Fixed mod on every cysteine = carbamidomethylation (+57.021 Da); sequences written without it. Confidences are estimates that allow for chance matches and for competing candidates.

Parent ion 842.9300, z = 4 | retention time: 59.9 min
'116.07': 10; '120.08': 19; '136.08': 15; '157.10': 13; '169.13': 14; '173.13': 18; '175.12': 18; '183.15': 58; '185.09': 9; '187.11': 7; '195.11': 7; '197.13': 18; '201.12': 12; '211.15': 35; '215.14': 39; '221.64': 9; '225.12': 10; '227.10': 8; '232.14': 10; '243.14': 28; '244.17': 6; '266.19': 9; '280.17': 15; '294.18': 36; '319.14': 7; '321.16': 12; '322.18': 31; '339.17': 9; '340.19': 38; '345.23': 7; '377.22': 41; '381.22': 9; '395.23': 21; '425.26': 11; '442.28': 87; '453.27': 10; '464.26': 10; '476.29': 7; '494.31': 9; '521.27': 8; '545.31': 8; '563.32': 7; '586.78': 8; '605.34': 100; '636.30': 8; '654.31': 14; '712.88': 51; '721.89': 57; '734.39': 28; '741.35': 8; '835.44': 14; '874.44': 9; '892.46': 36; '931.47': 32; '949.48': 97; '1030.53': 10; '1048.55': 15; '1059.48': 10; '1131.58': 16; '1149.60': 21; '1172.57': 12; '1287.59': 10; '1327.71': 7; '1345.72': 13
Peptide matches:
  EIPLPGPSSLDSFGN[Deamidated]LDVSPPVTVGGTEYPLGR (strong)
Molecular formula: C151H234N36O51; Precursor mass error: +2.5 ppm; Intensity explained: 83%; Protein's organism: Homo sapiens
Peak assignments:
'116.07': 10 <unknown>; '120.08': 19 <imm. F>; '136.08': 15 <imm. Y>; '157.10': 13 <internal VG>; '169.13': 14 <internal PV-CO>; '173.13': 18 <internal SL-CO>; '175.12': 18 <y1>; '183.15': 58 <internal IP-CO>; '185.09': 9 <internal PS>; '187.11': 7 <internal VS>; '195.11': 7 <internal PP>; '197.13': 18 <internal PV>; '201.12': 12 <internal SL>; '211.15': 35 <internal IP>; '215.14': 39 <a2>; '221.64': 9 <y4++>; '225.12': 10 <b2-H2O>; '227.10': 8 <unknown>; '232.14': 10 <y2>; '243.14': 28 <b2>; '244.17': 6 <unknown>; '266.19': 9 <unknown>; '280.17': 15 <unknown>; '294.18': 36 <internal PPV>; '319.14': 7 <unknown>; '321.16': 12 <unknown>; '322.18': 31 <b3-H2O>; '339.17': 9 <internal PGPS>; '340.19': 38 <b3>; '345.23': 7 <y3>; '377.22': 41 <unknown>; '381.22': 9 <internal VSPP>; '395.23': 21 <internal PPVT>; '425.26': 11 <y4-NH3>; '442.28': 87 <y4>; '453.27': 10 <b4>; '464.26': 10 <unknown>; '476.29': 7 <unknown>; '494.31': 9 <unknown>; '521.27': 8 <unknown>; '545.31': 8 <unknown>; '563.32': 7 <unknown>; '586.78': 8 <unknown>; '605.34': 100 <y5>; '636.30': 8 <unknown>; '654.31': 14 <unknown>; '712.88': 51 <y14-H2O++>; '721.89': 57 <y14++>; '734.39': 28 <y6>; '741.35': 8 <unknown>; '835.44': 14 <y7>; '874.44': 9 <y8-H2O>; '892.46': 36 <y8>; '931.47': 32 <y9-H2O>; '949.48': 97 <y9>; '1030.53': 10 <y10-H2O>; '1048.55': 15 <y10>; '1059.48': 10 <unknown>; '1131.58': 16 <y11-H2O>; '1149.60': 21 <y11>; '1172.57': 12 <unknown>; '1287.59': 10 <unknown>; '1327.71': 7 <y13-H2O>; '1345.72': 13 <y13>

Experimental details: Material from Homo sapiens was analysed. The peptides come from proteins digested with trypsin. Method used for fragmentation: HCD.